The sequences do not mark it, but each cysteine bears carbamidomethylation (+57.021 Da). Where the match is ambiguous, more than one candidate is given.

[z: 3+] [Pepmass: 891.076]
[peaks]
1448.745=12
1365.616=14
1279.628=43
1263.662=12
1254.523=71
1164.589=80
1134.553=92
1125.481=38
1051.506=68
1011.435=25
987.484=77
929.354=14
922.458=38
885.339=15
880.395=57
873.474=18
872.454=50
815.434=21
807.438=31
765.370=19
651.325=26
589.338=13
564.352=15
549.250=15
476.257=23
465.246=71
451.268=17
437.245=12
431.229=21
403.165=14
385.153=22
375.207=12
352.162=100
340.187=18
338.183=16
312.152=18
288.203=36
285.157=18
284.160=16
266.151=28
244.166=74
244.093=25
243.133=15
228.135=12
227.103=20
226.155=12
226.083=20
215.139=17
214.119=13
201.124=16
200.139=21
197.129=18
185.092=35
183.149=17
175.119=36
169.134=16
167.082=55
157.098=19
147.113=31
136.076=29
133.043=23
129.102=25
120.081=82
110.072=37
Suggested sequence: DVHIWNDMNEPSVFN[Deamidated]GPEITMPK [fairly high, 95%]
Modified residues: deamidation on N15; Elemental formula: C118H175N29O38S2; Explained intensity: 64%; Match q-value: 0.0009; Order taken from the database: D1-H3, P11-V13, P17-E18
Explained peaks:
- 110.072: H immonium
- 120.081: F immonium
- 129.102: y1-18
- 147.113: y1
- 157.098: internal PS-28
- 167.082: internal PS-18
- 185.092: internal PS
- 197.129: internal IT-18
- 215.139: internal IT
- 226.083: internal NE-18
- 226.155: y2-18
- 227.103: internal EP
- 243.133: internal EI
- 244.093: internal NE
- 244.166: y2
- 266.151: internal PSV-18
- 284.160: internal PSV
- 340.187: internal PEI
- 352.162: b3
- 375.207: y3
- 431.229: internal PSVF
- 465.246: b4
- 476.257: y4
- 589.338: y5
- 651.325: b5
- 765.370: b6
- 815.434: y7
- 872.454: y8
- 880.395: b7
- 987.484: y9
- 1011.435: b8
- 1125.481: b9
- 1134.553: y10
- 1254.523: b10

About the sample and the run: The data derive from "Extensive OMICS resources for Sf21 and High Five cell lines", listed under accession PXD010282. The study's record names Spodoptera frugiperda and Trichoplusia ni. Conditions of this sample: strain: Sf21; material: cells; extract: tryptic peptides, high pH reversed-phase prefractionated; method: MaxQuant Andromeda peak list, HCD FTMS. The sample was digested using trypsin. Peaks come from MaxQuant's processed lists, in which most multiply charged fragments are given as 1+.